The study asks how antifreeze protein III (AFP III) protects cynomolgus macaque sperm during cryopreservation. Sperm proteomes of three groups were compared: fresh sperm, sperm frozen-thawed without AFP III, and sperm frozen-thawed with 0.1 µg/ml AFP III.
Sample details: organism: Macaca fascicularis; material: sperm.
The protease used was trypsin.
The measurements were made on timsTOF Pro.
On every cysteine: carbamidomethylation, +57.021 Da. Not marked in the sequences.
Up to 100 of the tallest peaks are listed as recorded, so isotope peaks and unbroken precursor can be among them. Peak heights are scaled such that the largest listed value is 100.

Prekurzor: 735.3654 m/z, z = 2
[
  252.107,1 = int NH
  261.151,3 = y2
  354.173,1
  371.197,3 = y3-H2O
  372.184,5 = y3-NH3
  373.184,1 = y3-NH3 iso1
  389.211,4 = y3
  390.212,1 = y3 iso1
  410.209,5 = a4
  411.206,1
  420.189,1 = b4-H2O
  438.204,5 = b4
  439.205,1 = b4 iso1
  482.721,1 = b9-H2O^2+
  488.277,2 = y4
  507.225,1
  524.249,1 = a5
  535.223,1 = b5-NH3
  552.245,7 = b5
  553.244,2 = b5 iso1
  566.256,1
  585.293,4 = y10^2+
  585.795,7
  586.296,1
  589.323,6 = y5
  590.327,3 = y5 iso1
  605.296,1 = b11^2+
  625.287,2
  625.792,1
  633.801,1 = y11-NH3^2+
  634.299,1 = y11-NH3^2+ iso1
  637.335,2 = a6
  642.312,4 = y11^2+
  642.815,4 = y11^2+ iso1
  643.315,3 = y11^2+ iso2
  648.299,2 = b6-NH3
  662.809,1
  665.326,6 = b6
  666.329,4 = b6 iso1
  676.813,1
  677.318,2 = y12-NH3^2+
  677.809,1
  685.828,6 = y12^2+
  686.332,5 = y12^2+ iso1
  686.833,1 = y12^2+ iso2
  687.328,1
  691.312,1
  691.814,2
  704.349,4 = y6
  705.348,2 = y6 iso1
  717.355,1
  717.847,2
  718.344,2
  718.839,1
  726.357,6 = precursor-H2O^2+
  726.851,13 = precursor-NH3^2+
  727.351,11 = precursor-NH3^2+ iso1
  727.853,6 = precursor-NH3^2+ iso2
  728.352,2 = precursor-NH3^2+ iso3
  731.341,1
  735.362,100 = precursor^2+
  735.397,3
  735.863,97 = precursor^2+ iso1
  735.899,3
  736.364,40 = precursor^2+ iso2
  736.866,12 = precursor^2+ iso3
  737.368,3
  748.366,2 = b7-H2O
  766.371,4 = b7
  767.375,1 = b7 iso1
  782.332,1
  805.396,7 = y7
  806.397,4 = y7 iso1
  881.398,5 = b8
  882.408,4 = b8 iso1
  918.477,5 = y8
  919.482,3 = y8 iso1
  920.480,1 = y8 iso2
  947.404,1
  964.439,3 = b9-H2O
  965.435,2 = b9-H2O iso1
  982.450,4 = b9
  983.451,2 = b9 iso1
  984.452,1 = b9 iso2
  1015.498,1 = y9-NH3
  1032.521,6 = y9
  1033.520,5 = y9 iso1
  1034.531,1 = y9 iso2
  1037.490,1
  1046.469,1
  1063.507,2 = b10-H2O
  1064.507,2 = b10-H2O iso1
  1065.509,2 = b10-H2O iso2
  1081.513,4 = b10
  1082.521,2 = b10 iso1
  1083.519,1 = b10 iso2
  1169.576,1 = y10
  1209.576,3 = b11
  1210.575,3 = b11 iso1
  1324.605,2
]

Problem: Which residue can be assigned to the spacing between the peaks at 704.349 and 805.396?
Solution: gap=101.047; residue=threonine (T); residue mass=101.048

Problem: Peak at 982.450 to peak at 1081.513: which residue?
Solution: Here the gap is 99.063, a match for valine (V) with its residue mass of 99.068.

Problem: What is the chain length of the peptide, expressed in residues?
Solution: 13 residues.

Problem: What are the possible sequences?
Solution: VSNHNLTDTVQNK (0.99)

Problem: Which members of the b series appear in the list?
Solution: b4, b5, b6, b7, b8, b9, b10 and b11.